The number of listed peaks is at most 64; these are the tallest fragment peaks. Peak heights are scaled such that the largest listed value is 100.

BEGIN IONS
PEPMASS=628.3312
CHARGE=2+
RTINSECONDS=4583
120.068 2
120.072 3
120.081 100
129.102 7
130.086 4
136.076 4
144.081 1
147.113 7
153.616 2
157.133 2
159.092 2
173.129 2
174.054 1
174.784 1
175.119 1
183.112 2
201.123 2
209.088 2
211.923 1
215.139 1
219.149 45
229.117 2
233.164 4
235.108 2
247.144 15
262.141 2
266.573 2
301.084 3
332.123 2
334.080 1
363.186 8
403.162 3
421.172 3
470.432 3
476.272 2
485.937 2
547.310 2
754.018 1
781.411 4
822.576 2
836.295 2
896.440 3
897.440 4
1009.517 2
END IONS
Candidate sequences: {"VFIDFSAITDK": 0.99}
PTMs: none
Calculated monoisotopic mass: 1254.6496 Da
Precursor error: -1.4 ppm
Matched intensity: 81%
Cleavages seen: 8 of 10
Protein: Hemolysin Ahh1 (ahh1, A0ABT7PUF9)
Measured neutral mass: 1254.648 Da
Order not shown by the fragments: V1-F2, F5-S6
Assignments: 120.081: imm F, 129.102: y1-H2O, 130.086: y1-NH3, 147.113: y1, 201.123: internal ID-CO, 215.139: internal IT, 219.149: a2, 229.117: internal ID, 235.108: internal FS, 247.144: b2, 262.141: y2, 363.186: y3, 421.172: internal DFSA, 476.272: y4, 547.310: y5, 781.411: y7, 896.440: y8, 897.440: y8 isotope, 1009.517: y9

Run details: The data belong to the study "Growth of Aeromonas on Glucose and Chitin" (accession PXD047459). Species listed for the study: Aeromonas bestiarum and Aeromonas rivuli. Experimental condition: strain: DSM 13956; material: culture supernatant (secretome); medium: M9 minimal medium with amorphous chitin 0.5 g/L. Proteolysis was carried out with trypsin. The fragmentation method was HCD, and the measurements were made on Q Exactive HF.